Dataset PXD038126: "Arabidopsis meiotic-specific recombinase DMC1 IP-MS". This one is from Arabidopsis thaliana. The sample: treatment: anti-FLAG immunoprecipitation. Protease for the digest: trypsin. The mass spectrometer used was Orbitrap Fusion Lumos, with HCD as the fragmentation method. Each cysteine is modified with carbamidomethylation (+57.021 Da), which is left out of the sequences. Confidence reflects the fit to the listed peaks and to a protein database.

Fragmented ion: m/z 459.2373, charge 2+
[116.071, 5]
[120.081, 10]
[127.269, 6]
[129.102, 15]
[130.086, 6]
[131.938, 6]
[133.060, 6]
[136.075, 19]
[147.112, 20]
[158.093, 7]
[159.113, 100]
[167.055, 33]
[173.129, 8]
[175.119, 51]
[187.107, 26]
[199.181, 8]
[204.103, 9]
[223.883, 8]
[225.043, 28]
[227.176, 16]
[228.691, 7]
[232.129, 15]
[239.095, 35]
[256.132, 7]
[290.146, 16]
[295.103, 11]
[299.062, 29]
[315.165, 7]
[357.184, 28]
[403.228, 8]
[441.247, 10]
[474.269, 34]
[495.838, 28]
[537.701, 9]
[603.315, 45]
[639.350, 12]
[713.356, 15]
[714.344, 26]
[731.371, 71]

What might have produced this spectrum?
SVQEALDR
P(correct): 0.99

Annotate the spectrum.
* 159.11 = a2
* 731.37 = y6
* 175.12 = y1
* 603.32 = y5
* 474.27 = y4
* 357.18 = y6-H2O^2
* 187.11 = b2
* 714.34 = y6-NH3
* 290.15 = y2
* 713.36 = y6-H2O
* 403.23 = y3
* 315.17 = b3
* 158.09 = y1-NH3

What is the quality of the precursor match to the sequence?
The theoretical m/z is 459.2380, which gives an error of -1.5 ppm.

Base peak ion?
The peak at m/z 159.113 belongs to a2, i.e. the first 2 residues (SV), charge 1+, minus CO.

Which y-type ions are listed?
y1, y2, y3, y4, y5 and y6.

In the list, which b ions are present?
b2 and b3.